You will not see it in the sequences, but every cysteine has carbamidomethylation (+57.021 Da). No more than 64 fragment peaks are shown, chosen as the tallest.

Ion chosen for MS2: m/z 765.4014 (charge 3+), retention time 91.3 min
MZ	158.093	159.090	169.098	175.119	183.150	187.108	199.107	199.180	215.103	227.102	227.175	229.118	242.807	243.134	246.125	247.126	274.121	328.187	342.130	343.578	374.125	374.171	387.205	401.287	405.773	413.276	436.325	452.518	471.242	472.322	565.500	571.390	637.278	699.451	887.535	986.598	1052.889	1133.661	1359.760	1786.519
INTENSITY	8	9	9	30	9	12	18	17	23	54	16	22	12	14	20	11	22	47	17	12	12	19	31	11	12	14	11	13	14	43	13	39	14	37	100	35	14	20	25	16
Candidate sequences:
  VDLLESYDPEFVSTQVALLR [0.99]
Modifications: none; Chemical formula: C104H164N24O34; Theoretical neutral mass: 2293.1842 Da; Bond coverage: 11 of 19; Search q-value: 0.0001; From protein: Pentafunctional AROM polypeptide (MMYC01_210504, A0A175VQK6); Position in protein: 1080-1099; Species: Madurella mycetomatis; Order not fixed by the main ion series: V1-D2, L4-D8, P9-E10, S13-T14
Peak annotations:
  887.535 y8
  227.102 internal PE
  328.187 b3
  472.322 y4
  571.390 y5
  699.451 y6
  986.598 y9
  175.119 y1
  1359.760 y12
  215.103 b2
  229.118 internal DL
  1133.661 y10
  374.171 internal PEF
  199.107 internal PE-CO
  199.180 internal LL-CO
  342.130 internal DPE
  227.175 internal LL
  243.134 internal LE
  471.242 internal DLLE
  187.108 a2
  401.287 y3
  158.093 y1-NH3

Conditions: The sample was sourced from Madurella mycetomatis. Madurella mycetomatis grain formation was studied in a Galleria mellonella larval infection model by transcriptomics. Sample conditions: strain: MM55; material: mycelia; treatment: iron limitation; time: 7 days; medium: iron-deplete yeast nitrogen base with glucose and glutamine, pH 6.5; extract: SDS lysate, FASP tryptic digest. Proteins were cut into peptides with trypsin. Instrument: Q Exactive (fragmentation by HCD).